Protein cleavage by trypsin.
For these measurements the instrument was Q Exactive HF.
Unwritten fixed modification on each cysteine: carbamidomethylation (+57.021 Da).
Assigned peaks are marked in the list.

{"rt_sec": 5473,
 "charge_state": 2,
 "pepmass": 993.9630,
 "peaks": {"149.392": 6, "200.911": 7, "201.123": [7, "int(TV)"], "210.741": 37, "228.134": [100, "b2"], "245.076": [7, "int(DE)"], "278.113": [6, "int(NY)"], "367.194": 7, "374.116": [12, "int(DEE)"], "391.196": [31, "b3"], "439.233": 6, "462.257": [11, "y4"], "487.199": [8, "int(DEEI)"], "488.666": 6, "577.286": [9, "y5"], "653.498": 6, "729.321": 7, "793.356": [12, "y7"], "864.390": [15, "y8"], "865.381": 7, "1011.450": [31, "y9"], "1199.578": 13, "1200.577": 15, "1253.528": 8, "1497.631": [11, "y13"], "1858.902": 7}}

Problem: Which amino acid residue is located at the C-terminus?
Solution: K, lysine.

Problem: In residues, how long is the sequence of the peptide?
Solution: 17 residues long.

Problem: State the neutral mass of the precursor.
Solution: The expression (m/z − 1.00728) × 2 evaluates to 1985.911 Da.

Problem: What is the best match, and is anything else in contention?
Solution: {"LNYVDEEIFATDDTVDK": "confident"}

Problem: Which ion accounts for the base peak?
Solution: mz=228.134; ion=b2; description=the first 2 residues (LN), charge 1+

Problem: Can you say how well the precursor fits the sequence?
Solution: That is an error of +0.4 ppm, since the calculated m/z is 993.9626.